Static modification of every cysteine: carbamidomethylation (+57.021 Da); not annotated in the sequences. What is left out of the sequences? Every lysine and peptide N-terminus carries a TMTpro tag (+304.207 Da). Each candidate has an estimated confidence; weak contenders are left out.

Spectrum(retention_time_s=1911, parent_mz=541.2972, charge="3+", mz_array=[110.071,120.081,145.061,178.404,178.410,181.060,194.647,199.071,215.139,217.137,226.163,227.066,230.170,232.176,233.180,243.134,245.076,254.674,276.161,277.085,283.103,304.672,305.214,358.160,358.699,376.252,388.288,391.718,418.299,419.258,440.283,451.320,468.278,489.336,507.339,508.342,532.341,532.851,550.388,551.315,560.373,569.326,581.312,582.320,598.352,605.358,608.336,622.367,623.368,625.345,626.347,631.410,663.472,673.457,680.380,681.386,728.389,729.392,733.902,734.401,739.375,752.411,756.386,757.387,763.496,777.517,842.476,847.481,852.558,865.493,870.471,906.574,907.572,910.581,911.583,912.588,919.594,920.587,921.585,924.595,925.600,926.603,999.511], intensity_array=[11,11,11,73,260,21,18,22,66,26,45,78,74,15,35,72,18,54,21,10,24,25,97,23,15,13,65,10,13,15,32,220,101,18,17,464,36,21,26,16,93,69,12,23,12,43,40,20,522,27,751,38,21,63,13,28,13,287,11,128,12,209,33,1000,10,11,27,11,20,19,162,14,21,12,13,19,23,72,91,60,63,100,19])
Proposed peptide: YTGMLEDGK (very strong, 99%)
Error: +1.2 ppm
Backbone bonds with an ion: 8 of 8
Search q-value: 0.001
Neutral mass: 1620.870 Da
Specificity: one end was not made by the enzyme
Order not fixed by the main ion series: none
Peaks accounted for: y1 at 451.32, y1²⁺ at 226.16, y2 at 508.34, y2²⁺ at 254.67, y3 at 623.37, y4 at 752.41, y5 at 865.49, b1 at 468.28, b2 at 569.33, b3 at 626.35, b4 at 757.39, b5 at 870.47, b6 at 999.51, y3-H2O at 605.36, y4-H2O at 734.40, y5-H2O at 847.48, b2-H2O at 551.32, b3-H2O at 608.34, b4-H2O at 739.38, a1 at 440.28, a3 at 598.35, a4 at 729.39, a5 at 842.48, int(LE-CO) at 215.14, int(ED-H2O) at 227.07, int(LE) at 243.13, int(ED) at 245.08, int(LED) at 358.16, tag ion at 305.21

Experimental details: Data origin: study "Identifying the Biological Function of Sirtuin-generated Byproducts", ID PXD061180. The specimen is from Homo sapiens. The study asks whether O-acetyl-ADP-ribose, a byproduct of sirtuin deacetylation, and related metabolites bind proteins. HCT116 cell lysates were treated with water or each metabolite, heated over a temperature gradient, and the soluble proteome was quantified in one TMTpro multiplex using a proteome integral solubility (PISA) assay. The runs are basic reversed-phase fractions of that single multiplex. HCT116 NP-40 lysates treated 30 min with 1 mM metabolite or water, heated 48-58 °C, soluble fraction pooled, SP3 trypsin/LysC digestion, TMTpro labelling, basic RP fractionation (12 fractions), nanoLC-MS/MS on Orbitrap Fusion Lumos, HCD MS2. Recorded for this sample: strain: HCT116; material: cell lysate; extract: soluble fraction after 48-58 °C heat gradient; multiplexed treatments: water control, O-acetyl-ADP-ribose, ADP-ribose, nicotinamide, NAD, AMP (1 mM each). Proteins were digested with trypsin. Acquisition: HCD on Orbitrap Fusion Lumos.